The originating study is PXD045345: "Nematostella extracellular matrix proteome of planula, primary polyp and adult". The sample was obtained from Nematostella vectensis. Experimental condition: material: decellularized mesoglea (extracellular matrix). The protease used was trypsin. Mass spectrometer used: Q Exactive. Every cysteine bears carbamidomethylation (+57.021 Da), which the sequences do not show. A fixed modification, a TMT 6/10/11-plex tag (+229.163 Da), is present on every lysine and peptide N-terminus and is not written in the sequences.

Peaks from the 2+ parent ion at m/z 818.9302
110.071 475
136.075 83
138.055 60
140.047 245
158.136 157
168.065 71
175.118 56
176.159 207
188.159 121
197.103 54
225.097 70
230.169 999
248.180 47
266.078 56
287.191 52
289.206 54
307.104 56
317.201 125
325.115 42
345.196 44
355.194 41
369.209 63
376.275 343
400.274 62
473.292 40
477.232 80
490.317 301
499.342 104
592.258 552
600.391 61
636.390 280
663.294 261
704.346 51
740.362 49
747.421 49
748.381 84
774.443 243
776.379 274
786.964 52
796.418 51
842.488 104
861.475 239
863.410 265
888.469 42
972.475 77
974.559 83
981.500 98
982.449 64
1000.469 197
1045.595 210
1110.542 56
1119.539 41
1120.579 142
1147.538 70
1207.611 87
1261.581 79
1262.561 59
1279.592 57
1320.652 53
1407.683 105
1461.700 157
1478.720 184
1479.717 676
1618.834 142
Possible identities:
  SCDALSHFNK (firm)
Formula: C65[13C]8H115N17[15N]2O21S | Theoretical neutral mass: 1635.8445 Da | Backbone bonds with an ion: 9 of 9 | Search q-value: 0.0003 | Protein's organism: Nematostella vectensis | Residues the ladder does not order: none
Ions assigned:
110.071 475 imm. H
136.075 83 none
138.055 60 none
140.047 245 none
158.136 157 none
168.065 71 none
175.118 56 none
176.159 207 none
188.159 121 none
197.103 54 int(SH-CO)
225.097 70 int(SH)
230.169 999 tag ion
248.180 47 none
266.078 56 none
287.191 52 none
289.206 54 a1
307.104 56 none
317.201 125 b1
325.115 42 none
345.196 44 none
355.194 41 none
369.209 63 none
376.275 343 y1
400.274 62 none
473.292 40 y2-NH3
477.232 80 b2
490.317 301 y2
499.342 104 none
592.258 552 b3
600.391 61 none
636.390 280 none
663.294 261 b4
704.346 51 none
740.362 49 none
747.421 49 none
748.381 84 a5
774.443 243 y4
776.379 274 b5
786.964 52 none
796.418 51 none
842.488 104 none
861.475 239 y5
863.410 265 b6
888.469 42 none
972.475 77 a7
974.559 83 y6
981.500 98 none
982.449 64 b7-H2O
1000.469 197 b7
1045.595 210 y7
1110.542 56 none
1119.539 41 a8
1120.579 142 none
1147.538 70 b8
1207.611 87 none
1261.581 79 b9
1262.561 59 none
1279.592 57 none
1320.652 53 y9
1407.683 105 none
1461.700 157 none
1478.720 184 none
1479.717 676 none
1618.834 142 none